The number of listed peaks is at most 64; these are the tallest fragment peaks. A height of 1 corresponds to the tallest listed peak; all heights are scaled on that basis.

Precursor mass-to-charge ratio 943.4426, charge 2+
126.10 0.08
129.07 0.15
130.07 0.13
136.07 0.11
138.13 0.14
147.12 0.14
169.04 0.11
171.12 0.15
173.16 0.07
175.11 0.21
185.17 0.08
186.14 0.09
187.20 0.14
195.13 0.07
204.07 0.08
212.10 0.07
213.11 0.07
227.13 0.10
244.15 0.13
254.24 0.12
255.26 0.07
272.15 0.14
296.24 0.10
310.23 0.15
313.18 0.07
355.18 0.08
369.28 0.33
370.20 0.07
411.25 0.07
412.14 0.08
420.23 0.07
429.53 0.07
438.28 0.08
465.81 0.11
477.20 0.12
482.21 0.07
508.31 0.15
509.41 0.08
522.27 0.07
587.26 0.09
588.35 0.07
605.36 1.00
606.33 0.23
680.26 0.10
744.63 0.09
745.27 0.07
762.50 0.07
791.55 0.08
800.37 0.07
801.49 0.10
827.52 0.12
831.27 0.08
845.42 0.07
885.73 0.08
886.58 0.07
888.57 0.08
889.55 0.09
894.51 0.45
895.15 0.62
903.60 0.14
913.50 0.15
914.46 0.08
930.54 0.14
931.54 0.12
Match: GAGDEVSELPAPARS(+79.97)PPR
P(correct): 98%
Modified residues: phosphorylation on S15
Elemental formula: C76H125N24O30P
Calculated mass: 1884.8731 Da
Error: -1.3 ppm
Cleavages seen: 6 of 17
Taxon: Mus musculus
Observed mass: 1884.871 Da
Stretches of unproven order: G1-A2, D4-E8, L9-S15
Peak labels:
126.10 0.08 = n/a
129.07 0.15 = b2+
130.07 0.13 = n/a
136.07 0.11 = n/a
138.13 0.14 = n/a
147.12 0.14 = n/a
169.04 0.11 = n/a
171.12 0.15 = n/a
173.16 0.07 = n/a
175.11 0.21 = y1+
185.17 0.08 = n/a
186.14 0.09 = b3+
187.20 0.14 = n/a
195.13 0.07 = n/a
204.07 0.08 = n/a
212.10 0.07 = n/a
213.11 0.07 = n/a
227.13 0.10 = n/a
244.15 0.13 = n/a
254.24 0.12 = y2-H2O+
255.26 0.07 = n/a
272.15 0.14 = y2+
296.24 0.10 = n/a
310.23 0.15 = n/a
313.18 0.07 = n/a
355.18 0.08 = n/a
369.28 0.33 = y3+
370.20 0.07 = y3+ isotope
411.25 0.07 = n/a
412.14 0.08 = b5-H2O+
420.23 0.07 = n/a
429.53 0.07 = n/a
438.28 0.08 = y4-H3PO4+
465.81 0.11 = y9-H3PO4++
477.20 0.12 = n/a
482.21 0.07 = n/a
508.31 0.15 = n/a
509.41 0.08 = n/a
522.27 0.07 = y10-H3PO4++
587.26 0.09 = n/a
588.35 0.07 = n/a
605.36 1.00 = n/a
606.33 0.23 = n/a
680.26 0.10 = n/a
744.63 0.09 = y14-H3PO4++
745.27 0.07 = b8+
762.50 0.07 = y7-H3PO4+
791.55 0.08 = n/a
800.37 0.07 = n/a
801.49 0.10 = n/a
827.52 0.12 = n/a
831.27 0.08 = n/a
845.42 0.07 = n/a
885.73 0.08 = n/a
886.58 0.07 = n/a
888.57 0.08 = n/a
889.55 0.09 = n/a
894.51 0.45 = precursor-H3PO4++
895.15 0.62 = n/a
903.60 0.14 = n/a
913.50 0.15 = y8-H2O+
914.46 0.08 = n/a
930.54 0.14 = y9-H3PO4+
931.54 0.12 = n/a

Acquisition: The sample was obtained from Mus musculus. The data come from Orbitrap Fusion Lumos. Fragment m/z values are accurate only to about 0.5.